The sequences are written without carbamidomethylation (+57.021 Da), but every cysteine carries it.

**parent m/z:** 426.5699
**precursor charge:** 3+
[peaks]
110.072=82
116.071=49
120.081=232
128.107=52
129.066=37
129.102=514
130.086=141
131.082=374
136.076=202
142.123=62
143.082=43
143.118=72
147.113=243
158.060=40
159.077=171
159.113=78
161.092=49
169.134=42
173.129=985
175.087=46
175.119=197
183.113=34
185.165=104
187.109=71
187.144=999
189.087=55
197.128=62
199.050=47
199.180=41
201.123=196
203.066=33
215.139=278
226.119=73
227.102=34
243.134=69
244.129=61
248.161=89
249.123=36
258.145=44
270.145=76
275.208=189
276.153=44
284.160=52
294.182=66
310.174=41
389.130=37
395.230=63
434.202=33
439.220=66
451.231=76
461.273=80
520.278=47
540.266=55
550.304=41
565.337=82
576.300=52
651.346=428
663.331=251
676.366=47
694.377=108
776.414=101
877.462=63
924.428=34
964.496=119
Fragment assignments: 129.102: y1-H2O, 130.086: y1-NH3, 147.113: y1, 187.109: y3-NH3++, 187.144: a2, 197.128: b2-H2O, 215.139: b2, 275.208: y2, 389.130: int(SDAD), 461.273: y4, 576.300: y5, 663.331: y6, 776.414: y7, 877.462: y8, 964.496: y9
Candidate: TLVSTLSDADKK
Certainty: 99%
Not ruled out: none close
Molecular formula: C54H96N14O21 | Theoretical neutral mass: 1276.6874 Da | Share of listed intensity explained: 39% | Cleavages seen: 9 of 11 | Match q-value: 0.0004 | Source protein: Protein claret segregational (LOC118267109, A0A2H1WLZ7) | Observed mass: 1276.688 Da

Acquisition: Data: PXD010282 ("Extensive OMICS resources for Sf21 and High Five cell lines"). The study's record names Spodoptera frugiperda and Trichoplusia ni. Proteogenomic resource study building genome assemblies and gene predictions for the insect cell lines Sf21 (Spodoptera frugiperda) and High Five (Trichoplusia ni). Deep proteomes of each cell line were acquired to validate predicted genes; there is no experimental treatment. Recorded for this sample: strain: Sf21; material: cells; extract: tryptic peptides, high pH reversed-phase prefractionated; method: MaxQuant Andromeda peak list, HCD FTMS. Proteins were proteolysed with trypsin. Where isotope peaks gave a fragment's charge, it was converted to its singly charged m/z.